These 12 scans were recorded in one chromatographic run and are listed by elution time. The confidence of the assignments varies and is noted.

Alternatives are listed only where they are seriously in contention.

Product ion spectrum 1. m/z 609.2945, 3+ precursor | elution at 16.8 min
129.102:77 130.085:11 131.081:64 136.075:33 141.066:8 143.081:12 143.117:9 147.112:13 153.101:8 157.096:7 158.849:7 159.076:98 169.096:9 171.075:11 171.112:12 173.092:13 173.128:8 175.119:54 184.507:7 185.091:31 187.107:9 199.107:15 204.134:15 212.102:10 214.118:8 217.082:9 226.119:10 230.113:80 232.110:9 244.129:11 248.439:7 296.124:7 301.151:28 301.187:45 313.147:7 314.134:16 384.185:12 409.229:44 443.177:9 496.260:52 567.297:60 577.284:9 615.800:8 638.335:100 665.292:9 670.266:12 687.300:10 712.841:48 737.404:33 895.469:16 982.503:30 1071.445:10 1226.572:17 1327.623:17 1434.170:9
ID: unassigned

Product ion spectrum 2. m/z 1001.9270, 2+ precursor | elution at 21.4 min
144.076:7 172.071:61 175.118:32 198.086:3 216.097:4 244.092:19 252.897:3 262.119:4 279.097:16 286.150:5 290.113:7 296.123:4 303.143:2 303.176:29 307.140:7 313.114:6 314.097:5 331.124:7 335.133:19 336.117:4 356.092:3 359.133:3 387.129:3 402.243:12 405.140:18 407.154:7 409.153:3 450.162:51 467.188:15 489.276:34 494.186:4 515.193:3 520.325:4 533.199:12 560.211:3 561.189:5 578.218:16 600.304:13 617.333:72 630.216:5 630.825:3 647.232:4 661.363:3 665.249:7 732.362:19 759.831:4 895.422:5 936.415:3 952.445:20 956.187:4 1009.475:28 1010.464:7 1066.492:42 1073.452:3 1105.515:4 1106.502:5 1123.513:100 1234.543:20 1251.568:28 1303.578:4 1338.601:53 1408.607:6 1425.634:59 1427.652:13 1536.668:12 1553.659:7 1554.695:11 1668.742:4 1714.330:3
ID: (cam)-GGYDQSSQGGGGYDQSVQR (moderate, 75%)
Peak annotations:
m/z 175.12: y1
m/z 303.18: y2
m/z 402.24: y3
m/z 489.28: y4
m/z 617.33: y5
m/z 732.36: y6
m/z 895.42: y7
m/z 952.45: y8
m/z 1009.48: y9
m/z 1066.49: y10
m/z 1123.51: y11
m/z 1251.57: y12
m/z 1338.60: y13
m/z 1425.63: y14
m/z 172.07: b2
m/z 335.13: b3
m/z 450.16: b4
m/z 578.22: b5
m/z 665.25: b6
m/z 286.15: y2-NH3
m/z 600.30: y5-NH3
m/z 1105.52: y11-H2O
m/z 1234.54: y12-NH3
m/z 1408.61: y14-NH3
m/z 1536.67: y15-NH3
m/z 560.21: b5-H2O
m/z 561.19: b5-NH3
m/z 647.23: b6-H2O
m/z 144.08: a2
m/z 307.14: a3
m/z 198.09: internal-QS-H2O
m/z 216.10: internal-QS
m/z 244.09: internal-DQ
m/z 279.10: internal-YD
m/z 313.11: internal-DQS-H2O
m/z 331.12: internal-DQS
m/z 336.12: internal-GYD
m/z 407.15: internal-YDQ
m/z 494.19: internal-YDQS

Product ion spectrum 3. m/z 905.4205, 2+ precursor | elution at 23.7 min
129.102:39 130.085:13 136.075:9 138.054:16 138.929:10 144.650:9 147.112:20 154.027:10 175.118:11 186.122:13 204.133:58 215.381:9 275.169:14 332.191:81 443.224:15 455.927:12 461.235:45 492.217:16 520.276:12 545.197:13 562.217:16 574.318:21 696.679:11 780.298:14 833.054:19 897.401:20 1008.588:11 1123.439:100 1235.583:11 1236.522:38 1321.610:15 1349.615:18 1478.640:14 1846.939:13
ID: (cam)-RYDSSNNNDLIEGAGK (weak, 55%) or RYD(cam)SSNNNDLIEGAGK (very weak, 15%)
Too few site-determining ions to place the modification firmly.
Peak annotations (top candidate):
m/z 147.11: y1
m/z 204.13: y2
m/z 275.17: y3
m/z 332.19: y4
m/z 461.24: y5
m/z 574.32: y6
m/z 492.22: b3
m/z 1123.44: b9
m/z 562.22: b9++
m/z 1236.52: b10
m/z 1349.62: b11
m/z 1478.64: b12
m/z 129.10: y1-H2O
m/z 130.09: y1-NH3
m/z 186.12: y2-H2O
m/z 443.22: y5-H2O
m/z 1321.61: a11
m/z 136.08: Imm-Y

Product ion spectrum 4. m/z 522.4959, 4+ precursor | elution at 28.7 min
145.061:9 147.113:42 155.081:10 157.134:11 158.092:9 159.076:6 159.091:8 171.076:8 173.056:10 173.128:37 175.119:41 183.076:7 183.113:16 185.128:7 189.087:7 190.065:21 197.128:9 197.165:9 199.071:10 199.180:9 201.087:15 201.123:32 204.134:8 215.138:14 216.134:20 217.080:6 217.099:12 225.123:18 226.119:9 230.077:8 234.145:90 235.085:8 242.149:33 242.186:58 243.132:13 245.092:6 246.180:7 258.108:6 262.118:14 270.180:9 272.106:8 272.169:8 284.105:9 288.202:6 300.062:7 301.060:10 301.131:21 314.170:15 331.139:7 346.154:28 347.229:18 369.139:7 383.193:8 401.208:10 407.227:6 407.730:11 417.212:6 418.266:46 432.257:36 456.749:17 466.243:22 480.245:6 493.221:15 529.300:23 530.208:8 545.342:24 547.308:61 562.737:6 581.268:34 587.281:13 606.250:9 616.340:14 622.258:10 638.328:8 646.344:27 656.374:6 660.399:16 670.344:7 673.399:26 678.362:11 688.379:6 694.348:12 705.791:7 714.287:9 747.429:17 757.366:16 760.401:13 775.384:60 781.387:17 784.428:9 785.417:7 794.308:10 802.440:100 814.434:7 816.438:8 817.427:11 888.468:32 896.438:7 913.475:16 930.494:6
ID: (cam)-C(cam)KFEGDKSDSESLEAISK (moderate, 70%)
Peak annotations:
m/z 147.11: y1
m/z 234.15: y2
m/z 347.23: y3
m/z 418.27: y4
m/z 547.31: y5
m/z 660.40: y6
m/z 747.43: y7
m/z 581.27: y16+++
m/z 346.15: b2
m/z 493.22: b3
m/z 622.26: b4
m/z 794.31: b6
m/z 562.74: b9++
m/z 606.25: b10++
m/z 714.29: b12++
m/z 216.13: y2-H2O
m/z 201.12: y4-NH3++
m/z 529.30: y5-H2O
m/z 638.33: y12-H2O++
m/z 331.14: b5-H2O++
m/z 705.79: b12-NH3++
m/z 190.07: a1
m/z 314.17: internal-LEA

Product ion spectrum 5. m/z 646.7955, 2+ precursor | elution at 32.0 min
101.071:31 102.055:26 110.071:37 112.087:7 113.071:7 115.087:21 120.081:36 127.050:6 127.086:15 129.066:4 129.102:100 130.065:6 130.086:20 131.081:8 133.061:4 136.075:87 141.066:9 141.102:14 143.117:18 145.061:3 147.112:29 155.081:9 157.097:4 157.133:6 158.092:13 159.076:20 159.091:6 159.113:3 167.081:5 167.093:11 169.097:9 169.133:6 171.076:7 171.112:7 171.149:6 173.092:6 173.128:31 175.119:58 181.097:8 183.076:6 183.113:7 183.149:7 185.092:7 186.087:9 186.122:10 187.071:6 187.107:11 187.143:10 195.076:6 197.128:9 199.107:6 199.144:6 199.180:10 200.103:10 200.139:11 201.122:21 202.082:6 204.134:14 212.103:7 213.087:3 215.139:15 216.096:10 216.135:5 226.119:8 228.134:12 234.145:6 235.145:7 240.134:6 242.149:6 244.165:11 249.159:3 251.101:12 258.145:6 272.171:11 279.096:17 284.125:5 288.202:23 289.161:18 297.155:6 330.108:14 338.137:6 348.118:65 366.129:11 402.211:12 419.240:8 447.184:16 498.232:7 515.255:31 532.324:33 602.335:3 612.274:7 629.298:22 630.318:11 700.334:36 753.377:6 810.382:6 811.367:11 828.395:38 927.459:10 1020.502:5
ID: (fo)-SYSVQANPEGGR (moderate, 80%) or S(fo)YSVQANPEGGR (very weak, 5%)
Too few site-determining ions to place the modification firmly.
Protein's organism: Phaeodactylum tricornutum
Peak annotations (top candidate):
m/z 175.12: y1
m/z 289.16: y3
m/z 515.26: y5
m/z 629.30: y6
m/z 700.33: y7
m/z 828.40: y8
m/z 927.46: y9
m/z 279.10: b2
m/z 366.13: b3
m/z 158.09: y1-NH3
m/z 498.23: y5-NH3
m/z 612.27: y6-NH3
m/z 810.38: y8-H2O
m/z 811.37: y8-NH3
m/z 348.12: b3-H2O
m/z 447.18: b4-H2O
m/z 251.10: a2
m/z 338.14: a3
m/z 284.13: internal-PEG
m/z 101.07: Imm-Q
m/z 102.06: Imm-E
m/z 112.09: Imm-R-NH3
m/z 136.08: Imm-Y

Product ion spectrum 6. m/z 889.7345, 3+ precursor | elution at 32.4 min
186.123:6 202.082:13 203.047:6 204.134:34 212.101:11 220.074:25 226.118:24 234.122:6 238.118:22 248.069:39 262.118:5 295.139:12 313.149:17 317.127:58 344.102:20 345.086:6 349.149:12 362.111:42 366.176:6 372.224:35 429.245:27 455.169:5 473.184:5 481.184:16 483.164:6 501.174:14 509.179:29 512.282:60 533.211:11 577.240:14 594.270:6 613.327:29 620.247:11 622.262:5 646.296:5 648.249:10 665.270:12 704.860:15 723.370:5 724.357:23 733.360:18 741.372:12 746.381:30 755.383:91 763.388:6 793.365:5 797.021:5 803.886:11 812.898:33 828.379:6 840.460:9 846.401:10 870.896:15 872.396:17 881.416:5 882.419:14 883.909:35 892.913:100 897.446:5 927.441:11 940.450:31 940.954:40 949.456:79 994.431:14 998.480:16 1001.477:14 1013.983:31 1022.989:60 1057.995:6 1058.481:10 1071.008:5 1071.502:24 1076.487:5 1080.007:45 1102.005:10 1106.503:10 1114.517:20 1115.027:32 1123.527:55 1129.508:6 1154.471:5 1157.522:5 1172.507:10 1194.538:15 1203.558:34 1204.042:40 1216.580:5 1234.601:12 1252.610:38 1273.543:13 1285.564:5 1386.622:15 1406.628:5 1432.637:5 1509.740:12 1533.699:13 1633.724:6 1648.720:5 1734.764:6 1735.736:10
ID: GVC(cam)SNFLC(cam)DTRPGEEVQM(cam)TGPAGK (very weak, 35%)
Peak annotations:
m/z 204.13: y2
m/z 372.22: y4
m/z 429.25: y5
m/z 1203.56: y11
m/z 317.13: b3
m/z 665.27: b6
m/z 1154.47: b10
m/z 186.12: y2-H2O
m/z 512.28: y6-H2O
m/z 1123.53: y20-H2O++
m/z 501.17: b5-NH3
m/z 648.25: b6-NH3

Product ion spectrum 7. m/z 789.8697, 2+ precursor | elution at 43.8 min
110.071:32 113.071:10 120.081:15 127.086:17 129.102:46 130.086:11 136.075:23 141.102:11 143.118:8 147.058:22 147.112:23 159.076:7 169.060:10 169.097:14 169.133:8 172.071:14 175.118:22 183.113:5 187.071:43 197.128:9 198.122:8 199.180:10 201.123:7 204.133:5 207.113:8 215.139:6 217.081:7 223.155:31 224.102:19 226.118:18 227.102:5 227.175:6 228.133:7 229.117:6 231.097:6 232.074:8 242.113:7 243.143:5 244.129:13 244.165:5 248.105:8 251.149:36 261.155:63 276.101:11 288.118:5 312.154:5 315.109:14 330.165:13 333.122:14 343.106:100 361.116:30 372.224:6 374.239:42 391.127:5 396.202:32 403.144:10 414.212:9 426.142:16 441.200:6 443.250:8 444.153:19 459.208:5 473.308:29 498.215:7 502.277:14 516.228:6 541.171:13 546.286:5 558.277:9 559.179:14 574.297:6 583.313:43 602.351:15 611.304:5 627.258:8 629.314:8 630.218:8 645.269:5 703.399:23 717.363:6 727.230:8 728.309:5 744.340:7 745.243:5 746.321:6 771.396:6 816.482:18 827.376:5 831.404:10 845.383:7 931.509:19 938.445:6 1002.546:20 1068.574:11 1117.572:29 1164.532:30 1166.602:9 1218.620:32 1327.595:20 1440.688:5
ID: no peptide assigned

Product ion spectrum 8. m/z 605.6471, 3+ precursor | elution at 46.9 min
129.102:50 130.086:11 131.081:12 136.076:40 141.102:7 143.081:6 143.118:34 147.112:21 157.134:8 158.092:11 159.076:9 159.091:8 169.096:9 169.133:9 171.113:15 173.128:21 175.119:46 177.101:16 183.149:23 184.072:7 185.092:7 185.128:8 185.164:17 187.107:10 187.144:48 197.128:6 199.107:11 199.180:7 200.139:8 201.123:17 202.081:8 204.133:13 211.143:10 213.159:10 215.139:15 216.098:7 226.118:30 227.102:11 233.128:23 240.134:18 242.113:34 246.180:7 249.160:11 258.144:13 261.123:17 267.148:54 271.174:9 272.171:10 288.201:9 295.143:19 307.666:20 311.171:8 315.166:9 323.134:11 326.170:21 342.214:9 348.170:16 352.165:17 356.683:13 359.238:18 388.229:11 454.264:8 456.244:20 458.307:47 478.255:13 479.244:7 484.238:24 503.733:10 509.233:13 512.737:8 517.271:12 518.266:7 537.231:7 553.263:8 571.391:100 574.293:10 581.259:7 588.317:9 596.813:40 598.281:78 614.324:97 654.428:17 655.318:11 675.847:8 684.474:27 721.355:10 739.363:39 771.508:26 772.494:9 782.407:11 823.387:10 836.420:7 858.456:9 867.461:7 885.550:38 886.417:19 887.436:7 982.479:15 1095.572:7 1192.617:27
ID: not identified

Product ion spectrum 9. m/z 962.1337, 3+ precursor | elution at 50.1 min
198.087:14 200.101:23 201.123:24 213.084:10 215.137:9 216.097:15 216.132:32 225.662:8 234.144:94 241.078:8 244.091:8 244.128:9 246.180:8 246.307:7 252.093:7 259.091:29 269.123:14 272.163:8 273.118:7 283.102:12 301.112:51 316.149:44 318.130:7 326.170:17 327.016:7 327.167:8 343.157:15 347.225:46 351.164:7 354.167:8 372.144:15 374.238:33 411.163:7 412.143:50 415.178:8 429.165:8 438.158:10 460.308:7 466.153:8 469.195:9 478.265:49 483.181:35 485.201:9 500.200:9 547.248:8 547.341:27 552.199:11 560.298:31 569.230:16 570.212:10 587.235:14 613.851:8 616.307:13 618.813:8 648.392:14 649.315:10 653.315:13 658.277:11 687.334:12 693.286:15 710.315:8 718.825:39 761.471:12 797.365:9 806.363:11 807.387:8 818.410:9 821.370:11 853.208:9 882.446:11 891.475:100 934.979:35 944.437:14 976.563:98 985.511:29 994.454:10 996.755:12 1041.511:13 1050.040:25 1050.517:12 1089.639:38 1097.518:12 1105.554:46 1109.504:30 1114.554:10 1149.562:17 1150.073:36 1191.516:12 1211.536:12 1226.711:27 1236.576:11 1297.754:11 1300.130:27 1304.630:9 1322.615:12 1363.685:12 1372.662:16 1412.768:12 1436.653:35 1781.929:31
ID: ASQN(deam)GQAQETSPASNDAHISQLTSIISK (strong, 90%) or ASQNGQ(deam)AQETSPASNDAHISQLTSIISK (very weak, 5%)
Too few site-determining ions to place the modification firmly.
Modified residues: deamidation on N4
Theoretical neutral mass: 2883.3846 Da
Bonds covered: 18 of 27
Protein's organism: Phaeodactylum tricornutum
Peak annotations (top candidate):
m/z 234.14: y2
m/z 347.23: y3
m/z 460.31: y4
m/z 547.34: y5
m/z 648.39: y6
m/z 761.47: y7
m/z 976.56: y9
m/z 1089.64: y10
m/z 1226.71: y11
m/z 613.85: y11++
m/z 1297.75: y12
m/z 1412.77: y13
m/z 1781.93: y17
m/z 891.48: y17++
m/z 934.98: y18++
m/z 985.51: y19++
m/z 1050.04: y20++
m/z 1149.56: y22++
m/z 1363.69: y26++
m/z 587.24: b6
m/z 658.28: b7
m/z 216.13: y2-H2O
m/z 882.45: y17-H2O++
m/z 1041.51: y20-NH3++
m/z 1105.55: y21-NH3++
m/z 269.12: b3-H2O
m/z 569.23: b6-H2O
m/z 570.21: b6-NH3
m/z 198.09: internal-SQ-H2O
m/z 200.10: internal-QA
m/z 201.12: internal-IS
m/z 215.14: internal-LT
m/z 216.10: internal-SQ
m/z 244.09: internal-QN(deam)
m/z 273.12: internal-ASN
m/z 301.11: internal-QN(deam)G
m/z 318.13: internal-ETS
m/z 343.16: internal-SPAS
m/z 415.18: internal-ETSP
m/z 1150.07: y22++ isotope

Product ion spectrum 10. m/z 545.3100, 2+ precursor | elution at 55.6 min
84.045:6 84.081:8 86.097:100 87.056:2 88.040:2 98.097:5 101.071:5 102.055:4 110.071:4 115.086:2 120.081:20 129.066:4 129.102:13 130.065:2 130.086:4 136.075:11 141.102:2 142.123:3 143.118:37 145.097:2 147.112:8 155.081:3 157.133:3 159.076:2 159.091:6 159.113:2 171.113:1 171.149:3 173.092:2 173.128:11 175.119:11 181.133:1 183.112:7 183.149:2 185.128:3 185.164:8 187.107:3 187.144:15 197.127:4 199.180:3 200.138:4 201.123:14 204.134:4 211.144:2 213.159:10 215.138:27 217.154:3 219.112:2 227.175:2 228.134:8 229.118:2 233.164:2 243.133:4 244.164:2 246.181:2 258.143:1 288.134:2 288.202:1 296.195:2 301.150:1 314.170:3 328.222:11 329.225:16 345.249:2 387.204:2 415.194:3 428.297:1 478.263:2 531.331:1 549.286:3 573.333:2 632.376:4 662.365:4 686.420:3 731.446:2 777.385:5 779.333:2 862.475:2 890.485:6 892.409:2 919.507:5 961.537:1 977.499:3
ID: (cam)-IGMVTWVVK (moderate, 75%)
Peak annotations:
m/z 147.11: y1
m/z 246.18: y2
m/z 345.25: y3
m/z 531.33: y4
m/z 632.38: y5
m/z 731.45: y6
m/z 919.51: y8
m/z 171.11: b1
m/z 228.13: b2
m/z 129.10: y1-H2O
m/z 130.09: y1-NH3
m/z 328.22: y3-NH3
m/z 143.12: a1
m/z 200.14: a2
m/z 387.20: internal-VTW
m/z 84.08: Imm-K-NH3
m/z 86.10: Imm-L/I
m/z 159.09: Imm-W

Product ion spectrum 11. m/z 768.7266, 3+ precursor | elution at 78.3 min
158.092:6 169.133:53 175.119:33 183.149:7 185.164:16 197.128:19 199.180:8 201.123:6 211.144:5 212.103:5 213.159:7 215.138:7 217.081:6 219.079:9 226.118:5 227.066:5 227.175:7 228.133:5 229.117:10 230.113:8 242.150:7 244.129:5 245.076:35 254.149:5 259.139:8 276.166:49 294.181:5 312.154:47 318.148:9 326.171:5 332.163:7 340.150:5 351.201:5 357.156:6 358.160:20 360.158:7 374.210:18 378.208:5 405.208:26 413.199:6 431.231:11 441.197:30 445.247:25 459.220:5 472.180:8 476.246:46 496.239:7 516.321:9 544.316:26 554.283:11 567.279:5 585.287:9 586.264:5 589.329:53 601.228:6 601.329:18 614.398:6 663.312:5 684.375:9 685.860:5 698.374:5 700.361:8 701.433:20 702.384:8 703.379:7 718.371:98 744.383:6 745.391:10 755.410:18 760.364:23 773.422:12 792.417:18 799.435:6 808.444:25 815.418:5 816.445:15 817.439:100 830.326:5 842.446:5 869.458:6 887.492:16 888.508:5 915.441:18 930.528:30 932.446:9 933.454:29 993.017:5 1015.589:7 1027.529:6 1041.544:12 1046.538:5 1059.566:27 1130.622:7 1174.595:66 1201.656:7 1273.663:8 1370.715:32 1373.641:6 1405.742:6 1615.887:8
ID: LLM(ox)AVGTAC(cam)PVDELVEIAETR with an M+1 precursor (very strong, 99%)
Modified residues: oxidation on M3 and carbamidomethylation on C9
Theoretical neutral mass: 2302.1549 Da
Bonds covered: 18 of 20
Protein's organism: Phaeodactylum tricornutum
Peak annotations:
m/z 175.12: y1
m/z 276.17: y2
m/z 405.21: y3
m/z 476.25: y4
m/z 589.33: y5
m/z 718.37: y6
m/z 817.44: y7
m/z 930.53: y8
m/z 1059.57: y9
m/z 1174.60: y10
m/z 1273.66: y11
m/z 1370.72: y12
m/z 685.86: y12++
m/z 227.18: b2
m/z 374.21: b3
m/z 445.25: b4
m/z 544.32: b5
m/z 702.38: b7
m/z 773.42: b8
m/z 933.45: b9
m/z 1373.64: b13
m/z 158.09: y1-NH3
m/z 259.14: y2-NH3
m/z 459.22: y4-NH3
m/z 230.11: y4-NH3++
m/z 700.36: y6-H2O
m/z 799.44: y7-H2O
m/z 684.38: b7-H2O
m/z 755.41: b8-H2O
m/z 869.46: b9-CH4SO
m/z 915.44: b9-H2O
m/z 199.18: a2
m/z 516.32: a5
m/z 169.13: internal-PV-CO
m/z 185.16: internal-LV-CO
m/z 197.13: internal-PV
m/z 201.12: internal-VE-CO
m/z 213.16: internal-LV
m/z 217.08: internal-DE-CO
m/z 219.08: internal-M(ox)A
m/z 227.07: internal-DE-H2O
m/z 228.13: internal-AVG
m/z 229.12: internal-VE
m/z 245.08: internal-DE
m/z 312.15: internal-PVD
m/z 318.15: internal-M(ox)AV
m/z 332.16: internal-LM(ox)A
m/z 340.15: internal-DEL-H2O
m/z 357.16: internal-C(cam)PV
m/z 358.16: internal-DEL
m/z 431.23: internal-LM(ox)AV
m/z 441.20: internal-PVDE
m/z 554.28: internal-PVDEL

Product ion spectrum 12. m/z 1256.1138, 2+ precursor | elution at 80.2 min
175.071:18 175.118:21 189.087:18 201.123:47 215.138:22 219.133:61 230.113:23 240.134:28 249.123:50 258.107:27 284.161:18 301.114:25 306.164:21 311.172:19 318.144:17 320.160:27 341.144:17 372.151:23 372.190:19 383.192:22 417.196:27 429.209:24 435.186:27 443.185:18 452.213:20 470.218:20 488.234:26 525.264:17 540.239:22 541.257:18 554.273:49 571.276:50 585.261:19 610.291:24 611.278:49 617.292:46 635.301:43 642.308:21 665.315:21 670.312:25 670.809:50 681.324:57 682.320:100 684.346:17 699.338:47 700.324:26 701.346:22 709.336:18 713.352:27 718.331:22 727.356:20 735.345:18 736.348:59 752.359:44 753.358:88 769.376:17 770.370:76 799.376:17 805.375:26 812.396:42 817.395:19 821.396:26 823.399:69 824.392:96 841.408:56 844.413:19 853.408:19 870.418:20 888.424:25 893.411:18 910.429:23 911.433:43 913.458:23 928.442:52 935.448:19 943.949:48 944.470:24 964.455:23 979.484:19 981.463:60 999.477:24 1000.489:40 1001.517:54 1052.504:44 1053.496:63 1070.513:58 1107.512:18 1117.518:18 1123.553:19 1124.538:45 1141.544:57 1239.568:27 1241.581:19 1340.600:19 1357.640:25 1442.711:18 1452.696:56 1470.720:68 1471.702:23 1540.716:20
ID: (cam)-QKDQAAAASAAADTISTLDAFTSSL (weak, 50%) or QKD(cam)QAAAASAAADTISTLDAFTSSL (very weak, 15%)
Too few site-determining ions to place the modification firmly.
Peak annotations (top candidate):
m/z 219.13: y2
m/z 306.16: y3
m/z 554.27: y5
m/z 853.41: y8
m/z 429.21: b3
m/z 699.34: b6
m/z 770.37: b7
m/z 841.41: b8
m/z 928.44: b9
m/z 999.48: b10
m/z 1070.51: b11
m/z 1141.54: b12
m/z 571.28: b12++
m/z 1357.64: b14
m/z 1470.72: b15
m/z 943.95: b19++
m/z 979.48: b20++
m/z 201.12: y2-H2O
m/z 540.24: b4-NH3
m/z 610.29: b5-H2O
m/z 611.28: b5-NH3
m/z 681.32: b6-H2O
m/z 682.32: b6-NH3
m/z 752.36: b7-H2O
m/z 753.36: b7-NH3
m/z 823.40: b8-H2O
m/z 824.39: b8-NH3
m/z 910.43: b9-H2O
m/z 911.43: b9-NH3
m/z 981.46: b10-H2O
m/z 1052.50: b11-H2O
m/z 1053.50: b11-NH3
m/z 1123.55: b12-H2O
m/z 1124.54: b12-NH3
m/z 1239.57: b13-NH3
m/z 1340.60: b14-NH3
m/z 670.31: b14-H2O++
m/z 670.81: b14-NH3++
m/z 1452.70: b15-H2O
m/z 727.36: b15-NH3++
m/z 1540.72: b16-NH3
m/z 821.40: b17-NH3++
m/z 935.45: b19-NH3++
m/z 1442.71: a15
m/z 175.07: internal-SS
m/z 189.09: internal-ST
m/z 215.14: internal-TI
m/z 230.11: internal-AAS
m/z 249.12: internal-FT
m/z 258.11: internal-AAD
m/z 320.16: internal-AFT
m/z 417.20: internal-DTIS
m/z 435.19: internal-DAFT

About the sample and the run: The sample under study is from Phaeodactylum tricornutum. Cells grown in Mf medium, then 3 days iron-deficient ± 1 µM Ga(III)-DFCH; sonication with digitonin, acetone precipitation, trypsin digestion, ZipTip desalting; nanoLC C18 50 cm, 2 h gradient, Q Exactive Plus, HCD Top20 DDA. Sample conditions: material: cells. The enzyme used for digestion was trypsin. The mass spectrometer used for acquisition was Q Exactive Plus.